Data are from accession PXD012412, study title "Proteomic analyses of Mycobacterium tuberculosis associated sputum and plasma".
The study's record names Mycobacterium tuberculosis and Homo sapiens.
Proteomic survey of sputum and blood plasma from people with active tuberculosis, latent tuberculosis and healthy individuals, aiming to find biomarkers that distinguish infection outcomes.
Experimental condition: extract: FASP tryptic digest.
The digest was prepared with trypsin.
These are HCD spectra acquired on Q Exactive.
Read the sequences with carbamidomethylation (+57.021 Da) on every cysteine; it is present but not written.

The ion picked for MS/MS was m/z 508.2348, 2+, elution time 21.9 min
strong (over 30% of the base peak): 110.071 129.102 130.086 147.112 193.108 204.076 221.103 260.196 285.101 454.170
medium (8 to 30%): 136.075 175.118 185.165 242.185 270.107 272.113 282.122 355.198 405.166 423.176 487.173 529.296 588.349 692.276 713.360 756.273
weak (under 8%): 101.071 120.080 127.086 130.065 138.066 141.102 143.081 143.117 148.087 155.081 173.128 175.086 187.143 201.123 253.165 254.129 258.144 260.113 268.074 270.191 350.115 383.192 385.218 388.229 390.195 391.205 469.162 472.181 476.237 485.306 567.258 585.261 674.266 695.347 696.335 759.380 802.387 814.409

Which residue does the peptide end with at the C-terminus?
K, that is, lysine.

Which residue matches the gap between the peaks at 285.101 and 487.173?
The step is 202.072; tryptophan (W) with oxidation has residue mass 202.074 and matches it.

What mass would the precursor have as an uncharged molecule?
In daltons, 1014.455, from (m/z − 1.00728) × 2.

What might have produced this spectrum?
1. HM[+15.9949]W[+15.9949]PGDIK (probable, 90%)

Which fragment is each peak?
y1 at 147.112, y2 at 260.196, y5 at 529.296, b2 at 285.101, b3 at 487.173, b6 at 756.273, y1-H2O at 129.102, y1-NH3 at 130.086, y2-H2O at 242.185, y6-H2O at 713.360, y7-CH4SO at 814.409, b2-CH4SO at 221.103, b3-CH4SO at 423.176, b3-H2O at 469.162, b6-CH4SO at 692.276, precursor-CH4SO++ at 476.237, int. PG-CO at 127.086, int. PG at 155.081, int. PGD at 270.107, int. M[+15.9949]W[+15.9949] at 350.115, int. PGDI at 383.192, int. W[+15.9949]PGD at 472.181, H immonium at 110.071